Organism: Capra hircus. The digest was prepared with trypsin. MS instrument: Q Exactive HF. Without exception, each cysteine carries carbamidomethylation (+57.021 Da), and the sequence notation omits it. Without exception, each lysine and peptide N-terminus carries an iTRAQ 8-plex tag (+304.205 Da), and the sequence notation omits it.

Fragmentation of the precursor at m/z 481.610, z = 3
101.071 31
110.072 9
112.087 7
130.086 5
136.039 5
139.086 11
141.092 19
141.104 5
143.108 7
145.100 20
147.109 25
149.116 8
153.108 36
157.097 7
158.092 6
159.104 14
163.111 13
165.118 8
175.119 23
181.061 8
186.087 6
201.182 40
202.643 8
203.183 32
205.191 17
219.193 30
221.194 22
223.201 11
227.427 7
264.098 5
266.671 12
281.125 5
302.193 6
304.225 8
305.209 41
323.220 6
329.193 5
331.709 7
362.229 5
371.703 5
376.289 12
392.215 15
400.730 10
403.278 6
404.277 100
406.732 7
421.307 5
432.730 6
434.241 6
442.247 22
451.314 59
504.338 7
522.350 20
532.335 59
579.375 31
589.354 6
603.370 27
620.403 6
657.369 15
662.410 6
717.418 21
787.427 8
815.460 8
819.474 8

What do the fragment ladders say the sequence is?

With m/z 481.610 and charge 3+, the precursor has a neutral mass of 1441.808 Da.

Reading the y ions from the C-terminus, with water plus a proton (19.018) as the start:
y1 451.314: +432.296 = K(+304.21)
y2 522.350: +71.036 = A
y3 579.375: +57.025 = G
From the final y ion to the full peptide (MH+): 863.44 = an open gap

Stepping through the b ions from the N-terminus, beginning from a proton (1.007):
b1 404.277: +403.270 = V with the terminal +304.21
b2 532.335: +128.058 = Q
b3 603.370: +71.035 = A
b4 717.418: +114.048 = N

Given the precursor mass, the b ion at 717.418 and the y ion at 579.375 break bonds that are 147.03 apart: M(+15.99)

The sequence assigned to this spectrum is VQANM(ox)GAK, and its computed mass is 1441.817 Da.

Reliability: almost certain, 99%
Peak assignments:
404.277: b1
451.314: y1
532.335: b2
305.209: intact tag
101.071: imm(Q)
579.375: y3
603.370: b3
717.418: b4
522.350: y2
504.338: a2
662.410: y4-64